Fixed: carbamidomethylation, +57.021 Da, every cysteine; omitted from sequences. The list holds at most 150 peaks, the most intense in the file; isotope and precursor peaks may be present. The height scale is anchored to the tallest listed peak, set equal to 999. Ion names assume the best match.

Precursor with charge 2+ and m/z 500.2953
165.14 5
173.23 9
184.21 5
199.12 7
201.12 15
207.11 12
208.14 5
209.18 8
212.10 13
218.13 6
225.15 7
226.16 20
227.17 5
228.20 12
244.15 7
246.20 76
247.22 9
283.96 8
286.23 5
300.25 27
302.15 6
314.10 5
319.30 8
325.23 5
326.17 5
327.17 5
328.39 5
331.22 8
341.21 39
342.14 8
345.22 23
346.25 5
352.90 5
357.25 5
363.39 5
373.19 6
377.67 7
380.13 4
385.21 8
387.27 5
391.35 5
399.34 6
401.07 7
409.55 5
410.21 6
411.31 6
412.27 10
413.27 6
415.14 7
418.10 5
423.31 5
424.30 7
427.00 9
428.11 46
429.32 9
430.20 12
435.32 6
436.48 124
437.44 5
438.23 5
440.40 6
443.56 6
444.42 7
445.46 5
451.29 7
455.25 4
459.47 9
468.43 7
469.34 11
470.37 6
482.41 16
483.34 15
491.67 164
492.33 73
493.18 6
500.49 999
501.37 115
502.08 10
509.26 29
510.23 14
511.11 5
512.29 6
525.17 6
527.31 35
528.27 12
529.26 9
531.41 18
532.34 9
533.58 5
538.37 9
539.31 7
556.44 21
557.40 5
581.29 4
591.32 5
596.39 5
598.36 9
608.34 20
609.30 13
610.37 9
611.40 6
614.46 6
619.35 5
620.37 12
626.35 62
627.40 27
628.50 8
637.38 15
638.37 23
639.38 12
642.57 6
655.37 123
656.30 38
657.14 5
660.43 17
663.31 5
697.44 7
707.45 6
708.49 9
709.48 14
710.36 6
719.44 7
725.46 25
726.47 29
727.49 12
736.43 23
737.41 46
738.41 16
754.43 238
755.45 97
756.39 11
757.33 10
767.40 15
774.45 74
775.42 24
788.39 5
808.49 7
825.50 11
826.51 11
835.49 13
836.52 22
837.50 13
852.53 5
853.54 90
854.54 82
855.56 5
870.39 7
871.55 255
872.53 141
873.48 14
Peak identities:
246.20	y2 +VK
345.22	y3 +V
444.42	y4 +V
531.41	y5 +S
660.43	y6 +E
774.45	y7 +N
871.55	y8 +P
436.48	y8++
226.16	b2 +KP
469.34	b4 +NE
556.44	b5 +S
655.37	b6 +V
754.43	b7 +V
853.54	b8 +V
228.20	y2-H2O
209.18	b2-NH3
451.29	b4-H2O
637.38	b6-H2O
638.37	b6-NH3
736.43	b7-H2O
737.41	b7-NH3
835.49	b8-H2O
836.52	b8-NH3
726.47	a7
491.67	precursor-H2O++
532.34	y5 13C
557.40	b5 13C
639.38	b6-NH3 13C
656.30	b6 13C
738.41	b7-NH3 13C
755.45	b7 13C
775.42	y7 13C
837.50	b8-NH3 13C
872.53	y8 13C
First choice: KPNESVVVK
Estimated probability: 99%
Modified residues: none
Molecular formula: C44H78N12O14
Calculated monoisotopic mass: 998.5760 Da
Explained intensity: 44%
Bond coverage: 8 of 8
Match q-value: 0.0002
Observed mass: 998.576 Da
Order taken from the database: none

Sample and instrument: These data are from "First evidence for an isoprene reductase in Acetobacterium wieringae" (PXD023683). Sample conditions: organism: enrichment culture (Acetobacterium wieringae and Comamonas sp.); material: cells; medium: H2/bicarbonate minimal medium; treatment: isoprene; time: 10 days. Protease: trypsin. Peptides were fragmented with HCD and the spectra were recorded on Orbitrap Fusion Lumos. Low-resolution MS/MS; allow 0.5 m/z on fragment masses.